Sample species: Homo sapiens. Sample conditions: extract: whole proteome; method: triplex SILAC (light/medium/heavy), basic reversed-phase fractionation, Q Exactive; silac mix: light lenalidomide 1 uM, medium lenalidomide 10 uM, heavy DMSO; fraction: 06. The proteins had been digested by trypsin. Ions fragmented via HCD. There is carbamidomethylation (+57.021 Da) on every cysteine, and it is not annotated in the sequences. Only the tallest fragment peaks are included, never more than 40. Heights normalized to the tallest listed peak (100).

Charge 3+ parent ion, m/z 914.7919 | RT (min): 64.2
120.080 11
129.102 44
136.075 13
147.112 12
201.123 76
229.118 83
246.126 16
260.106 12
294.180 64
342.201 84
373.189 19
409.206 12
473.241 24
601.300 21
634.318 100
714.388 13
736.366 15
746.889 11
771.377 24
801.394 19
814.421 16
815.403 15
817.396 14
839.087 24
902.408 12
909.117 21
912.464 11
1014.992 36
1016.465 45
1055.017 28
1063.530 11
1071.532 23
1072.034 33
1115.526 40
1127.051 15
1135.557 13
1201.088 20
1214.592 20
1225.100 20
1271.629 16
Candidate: DILMQIGKQEDEKVVNMHPQDFK
How sure: near certain, 99%
Modified residues: none; Formula: C119H192N32O38S2; Monoisotopic mass: 2741.3517 Da; Mass error: +0.8 ppm; Cleavages seen: 15 of 22; Taxon: Homo sapiens; Residues the ladder does not order: D1-I2, G7-D11, E12-K13, P19-Q20
Explained peaks: 634.318 = y5, 342.201 = b3, 229.118 = b2, 201.123 = a2, 294.180 = y2, 1016.465 = y8, 129.102 = y1-H2O, 1115.526 = y9, 1014.992 = y17++, 1072.034 = y18++ iso1, 1055.017 = b18++, 473.241 = b4, 771.377 = y6, 1071.532 = y18++, 909.117 = p-NH3+++, 601.300 = b5, 1214.592 = y10, 1225.100 = b21++, 1201.088 = y20++, 373.189 = internal LMQ, 814.421 = b14++, 1271.629 = b11, 736.366 = y12++, 1127.051 = y19-NH3++, 1135.557 = y19++, 714.388 = b6, 260.106 = internal MQ, 147.112 = y1, 902.408 = y7, 409.206 = y3, 912.464 = b16-NH3++, 120.080 = Imm-F